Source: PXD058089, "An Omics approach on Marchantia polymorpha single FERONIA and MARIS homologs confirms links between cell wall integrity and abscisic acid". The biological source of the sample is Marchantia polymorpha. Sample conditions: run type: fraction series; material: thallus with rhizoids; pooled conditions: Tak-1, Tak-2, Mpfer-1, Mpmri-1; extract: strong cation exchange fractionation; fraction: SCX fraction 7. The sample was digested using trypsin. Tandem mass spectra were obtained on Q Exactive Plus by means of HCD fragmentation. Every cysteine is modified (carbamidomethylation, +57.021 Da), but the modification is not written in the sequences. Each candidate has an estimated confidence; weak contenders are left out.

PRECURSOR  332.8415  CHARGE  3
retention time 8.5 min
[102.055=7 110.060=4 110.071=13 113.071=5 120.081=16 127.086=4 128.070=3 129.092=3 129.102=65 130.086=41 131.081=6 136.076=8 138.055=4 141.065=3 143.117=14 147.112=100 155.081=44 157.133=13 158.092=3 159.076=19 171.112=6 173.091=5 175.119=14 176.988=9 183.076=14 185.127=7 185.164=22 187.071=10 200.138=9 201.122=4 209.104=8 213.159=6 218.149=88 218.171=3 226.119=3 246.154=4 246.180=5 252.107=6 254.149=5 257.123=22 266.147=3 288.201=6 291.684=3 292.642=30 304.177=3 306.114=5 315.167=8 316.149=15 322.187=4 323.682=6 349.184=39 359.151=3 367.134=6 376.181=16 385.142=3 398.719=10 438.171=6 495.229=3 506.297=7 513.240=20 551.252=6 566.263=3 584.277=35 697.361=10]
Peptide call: EAVLAHNDK (confidence 0.99)
PTMs: none; Molecular formula: C42H69N13O15; Error: -0.9 ppm; Intensity explained: 61%; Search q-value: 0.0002; Order not fixed by the main ion series: E1-A2, N7-D8
Labelled peaks:
102.06 → a1
110.07 → Imm-H
129.10 → y1-H2O
130.09 → y1-NH3
143.12 → int AV-CO
147.11 → y1
157.13 → int LA-CO
171.11 → int AV
173.09 → a2
183.08 → b2-H2O
185.13 → int LA
185.16 → int VL-CO
209.10 → int AH
213.16 → int VL
252.11 → int HN
257.12 → y4++
266.15 → y7+++
292.64 → y5++
322.19 → int LAH
349.18 → y6++
359.15 → y3-NH3
367.13 → int HND
376.18 → y3
398.72 → y7++
438.17 → int AHND
495.23 → y4-H2O
513.24 → y4
566.26 → y5-H2O
584.28 → y5
697.36 → y6